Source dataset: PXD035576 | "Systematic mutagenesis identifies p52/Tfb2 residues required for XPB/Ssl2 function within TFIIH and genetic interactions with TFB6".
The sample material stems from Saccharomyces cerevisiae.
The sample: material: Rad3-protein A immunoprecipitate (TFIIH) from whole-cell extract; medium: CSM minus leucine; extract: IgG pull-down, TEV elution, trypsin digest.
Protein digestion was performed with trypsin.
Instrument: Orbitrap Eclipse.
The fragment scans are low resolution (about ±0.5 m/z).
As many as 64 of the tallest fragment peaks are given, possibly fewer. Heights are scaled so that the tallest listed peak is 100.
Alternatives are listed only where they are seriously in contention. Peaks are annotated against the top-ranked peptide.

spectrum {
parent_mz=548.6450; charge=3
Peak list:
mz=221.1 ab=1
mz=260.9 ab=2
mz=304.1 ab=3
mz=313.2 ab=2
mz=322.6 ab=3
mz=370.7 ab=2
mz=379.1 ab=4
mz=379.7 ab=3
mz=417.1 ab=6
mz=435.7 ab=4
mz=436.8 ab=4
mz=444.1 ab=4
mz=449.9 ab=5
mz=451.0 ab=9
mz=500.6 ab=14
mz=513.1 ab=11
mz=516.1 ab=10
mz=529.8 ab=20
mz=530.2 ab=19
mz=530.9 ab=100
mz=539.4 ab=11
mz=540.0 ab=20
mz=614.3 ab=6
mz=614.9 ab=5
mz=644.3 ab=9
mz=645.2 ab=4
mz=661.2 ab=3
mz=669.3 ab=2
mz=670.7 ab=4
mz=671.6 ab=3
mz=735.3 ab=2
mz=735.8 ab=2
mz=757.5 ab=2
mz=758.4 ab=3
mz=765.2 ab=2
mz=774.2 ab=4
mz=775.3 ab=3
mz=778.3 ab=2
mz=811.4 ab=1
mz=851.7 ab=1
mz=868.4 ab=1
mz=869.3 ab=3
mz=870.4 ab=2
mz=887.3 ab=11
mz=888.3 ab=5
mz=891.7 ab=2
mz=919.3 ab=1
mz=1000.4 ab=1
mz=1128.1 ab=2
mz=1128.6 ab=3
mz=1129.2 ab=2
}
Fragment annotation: 304.1: y2; 417.1: y3; 516.1: y4; 644.3: y5; 322.6: y5(2+); 870.4: y7; 661.2: b6; 774.2: b7; 887.3: b8; 444.1: b8(2+); 1000.4: b9; 500.6: b9(2+); 1128.6: b10; 614.3: b11(2+); 670.7: b12(2+); 735.3: b13(2+); 869.3: b8-H2O; 645.2: y5 13C; 888.3: b8 13C
Matches:
- TSTIEEIIIQVIER: 0.99
Mods: none; Elemental formula: C72H126N18O25; Theoretical neutral mass: 1642.9142 Da; Precursor mass error: -0.6 ppm; Protein match: Putative ATP-dependent RNA helicase ECM32 (ECM32, P32644); Protein positions: 677-690; Precursor neutral mass: 1642.913 Da